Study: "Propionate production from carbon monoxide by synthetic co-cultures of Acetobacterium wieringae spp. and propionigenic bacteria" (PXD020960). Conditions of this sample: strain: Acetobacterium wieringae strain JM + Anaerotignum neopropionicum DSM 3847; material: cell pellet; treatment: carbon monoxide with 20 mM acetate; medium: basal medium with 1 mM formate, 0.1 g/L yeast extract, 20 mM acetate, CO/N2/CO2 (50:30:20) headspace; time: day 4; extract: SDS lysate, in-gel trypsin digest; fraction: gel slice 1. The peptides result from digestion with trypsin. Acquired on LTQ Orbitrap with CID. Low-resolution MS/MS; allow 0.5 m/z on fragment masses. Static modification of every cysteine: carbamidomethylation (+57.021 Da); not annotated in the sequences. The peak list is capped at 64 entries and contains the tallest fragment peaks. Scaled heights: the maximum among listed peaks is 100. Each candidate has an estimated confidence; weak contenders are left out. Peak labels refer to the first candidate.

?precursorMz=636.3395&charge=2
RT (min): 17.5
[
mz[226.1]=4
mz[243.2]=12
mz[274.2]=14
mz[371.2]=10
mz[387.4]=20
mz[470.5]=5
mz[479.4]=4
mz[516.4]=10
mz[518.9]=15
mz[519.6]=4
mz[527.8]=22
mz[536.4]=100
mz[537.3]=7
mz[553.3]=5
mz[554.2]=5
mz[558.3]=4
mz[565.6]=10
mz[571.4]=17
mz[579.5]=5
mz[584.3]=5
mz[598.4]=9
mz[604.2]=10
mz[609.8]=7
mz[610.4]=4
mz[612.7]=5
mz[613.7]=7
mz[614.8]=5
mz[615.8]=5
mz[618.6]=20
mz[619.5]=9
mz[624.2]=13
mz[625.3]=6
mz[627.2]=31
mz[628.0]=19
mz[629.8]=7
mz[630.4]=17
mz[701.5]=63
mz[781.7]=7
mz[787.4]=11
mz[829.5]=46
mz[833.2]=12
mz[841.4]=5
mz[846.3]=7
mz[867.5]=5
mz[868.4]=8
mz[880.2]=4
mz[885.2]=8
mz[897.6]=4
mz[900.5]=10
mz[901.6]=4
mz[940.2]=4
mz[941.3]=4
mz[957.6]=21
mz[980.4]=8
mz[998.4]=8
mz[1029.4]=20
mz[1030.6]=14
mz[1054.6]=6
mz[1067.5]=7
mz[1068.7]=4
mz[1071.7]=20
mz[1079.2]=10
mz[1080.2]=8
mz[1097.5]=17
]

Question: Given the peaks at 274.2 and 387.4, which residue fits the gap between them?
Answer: Delta = 113.2; match: leucine or isoleucine (L/I) (residue mass 113.1).

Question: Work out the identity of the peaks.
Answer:
y2 +VR: 274.2
y3 +I: 387.4
y4 +E: 516.4
y5 +N: 630.4
y6 +A: 701.5
y7 +Q: 829.5
y8 +Q: 957.6
y8²⁺: 479.4
y9 +N: 1071.7
y9²⁺: 536.4
b5: 571.4
y9-NH3: 1054.6
b8-H2O: 867.5
b8-NH3: 868.4
prec-H2O²⁺: 627.2

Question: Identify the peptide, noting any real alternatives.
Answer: SINQQANEIVR (prob. 0.99)

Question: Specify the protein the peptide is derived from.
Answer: Methyl-accepting chemotaxis protein PctB (pctB, A0A136WFJ3, Anaerotignum neopropionicum), residues 38 to 48.

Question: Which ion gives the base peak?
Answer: The identity of the m/z 536.4 peak is y9²⁺: the last 9 residues (NQQANEIVR), charge 2+.